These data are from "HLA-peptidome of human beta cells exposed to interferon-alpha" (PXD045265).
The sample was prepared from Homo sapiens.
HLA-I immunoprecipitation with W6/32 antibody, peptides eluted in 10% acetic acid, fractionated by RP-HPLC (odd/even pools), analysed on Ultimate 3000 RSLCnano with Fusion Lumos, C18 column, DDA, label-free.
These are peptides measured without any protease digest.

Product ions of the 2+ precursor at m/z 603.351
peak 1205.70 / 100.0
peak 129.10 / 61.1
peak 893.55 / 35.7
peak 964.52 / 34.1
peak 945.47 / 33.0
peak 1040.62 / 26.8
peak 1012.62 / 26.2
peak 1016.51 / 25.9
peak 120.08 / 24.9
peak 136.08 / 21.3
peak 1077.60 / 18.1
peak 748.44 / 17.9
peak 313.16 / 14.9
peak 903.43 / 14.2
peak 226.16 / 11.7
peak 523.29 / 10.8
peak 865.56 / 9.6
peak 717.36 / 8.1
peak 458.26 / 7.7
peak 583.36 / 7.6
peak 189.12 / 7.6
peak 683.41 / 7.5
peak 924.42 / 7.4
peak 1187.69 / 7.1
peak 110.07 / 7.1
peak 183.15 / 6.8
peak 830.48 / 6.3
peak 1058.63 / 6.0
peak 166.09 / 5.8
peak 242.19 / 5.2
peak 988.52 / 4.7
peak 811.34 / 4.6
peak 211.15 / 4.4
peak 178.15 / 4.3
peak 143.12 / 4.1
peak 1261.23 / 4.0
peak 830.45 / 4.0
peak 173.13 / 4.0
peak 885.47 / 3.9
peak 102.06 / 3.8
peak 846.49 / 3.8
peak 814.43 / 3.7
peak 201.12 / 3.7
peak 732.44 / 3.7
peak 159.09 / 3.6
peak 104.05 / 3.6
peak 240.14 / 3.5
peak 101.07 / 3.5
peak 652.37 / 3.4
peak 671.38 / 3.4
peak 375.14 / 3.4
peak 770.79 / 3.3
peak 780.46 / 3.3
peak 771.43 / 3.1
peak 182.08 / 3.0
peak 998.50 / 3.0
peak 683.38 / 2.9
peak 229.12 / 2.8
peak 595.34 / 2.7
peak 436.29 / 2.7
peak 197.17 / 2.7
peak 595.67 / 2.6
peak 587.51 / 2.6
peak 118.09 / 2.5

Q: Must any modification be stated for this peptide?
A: None to report.

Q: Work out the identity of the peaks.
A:
ion	m/z
imm E	102.06
imm F	120.08
y1	166.09
b2	242.19
y2	313.16
int(PKPI)	436.29
b4	458.26
y4	523.29
int(PKPIF)	583.36
b6	683.41
y6	748.44
b7	780.46
a8	865.56
b8	893.55
y8	964.52
a9	1012.62
b9	1040.62
y9	1077.60
precursor	1205.70

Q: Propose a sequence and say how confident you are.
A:
1. KLSEPKPIFF - 99%

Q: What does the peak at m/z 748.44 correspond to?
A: m/z 748.44: y6, the last 6 residues (PKPIFF), charge 1+.

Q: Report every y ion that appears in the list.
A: y1, y2, y4, y6, y8 and y9.